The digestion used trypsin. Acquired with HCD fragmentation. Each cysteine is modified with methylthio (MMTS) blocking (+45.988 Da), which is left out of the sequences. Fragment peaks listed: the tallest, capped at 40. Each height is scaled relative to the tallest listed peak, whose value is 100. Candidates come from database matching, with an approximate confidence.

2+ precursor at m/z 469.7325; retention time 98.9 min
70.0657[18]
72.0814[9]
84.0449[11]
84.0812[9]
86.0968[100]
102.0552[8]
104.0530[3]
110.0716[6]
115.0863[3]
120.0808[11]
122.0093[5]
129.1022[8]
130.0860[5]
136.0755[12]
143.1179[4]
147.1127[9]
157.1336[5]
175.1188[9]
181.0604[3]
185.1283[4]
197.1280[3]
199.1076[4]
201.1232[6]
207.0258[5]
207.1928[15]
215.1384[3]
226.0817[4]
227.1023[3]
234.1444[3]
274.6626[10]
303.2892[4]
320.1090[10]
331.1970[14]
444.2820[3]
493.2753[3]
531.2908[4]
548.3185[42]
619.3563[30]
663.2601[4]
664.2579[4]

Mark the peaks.
86.0968 = immonium L/I | 548.3185 = y4 | 619.3563 = y5 | 70.0657 = immonium P | 136.0755 = immonium Y | 274.6626 = y4++ | 320.1090 = b3 | 175.1188 = y1 | 157.1336 = int(IA-CO) | 122.0093 = a1 | 207.0258 = b2 | 185.1283 = int(IA) | 531.2908 = y4-NH3

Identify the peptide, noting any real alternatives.
CGIAPYIR
Estimated confidence: 90%
Other candidates: n/a

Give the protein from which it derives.
U1 small nuclear ribonucleoprotein 70 kDa (Snrnp70, Q62376), residues 39 to 46.

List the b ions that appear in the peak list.
b2 and b3.

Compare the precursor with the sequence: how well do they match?
That is an error of -1.0 ppm, since the calculated m/z is 469.7330.

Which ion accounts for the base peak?
The peak at m/z 86.0968 is immonium L/I: the immonium ion of leucine or isoleucine.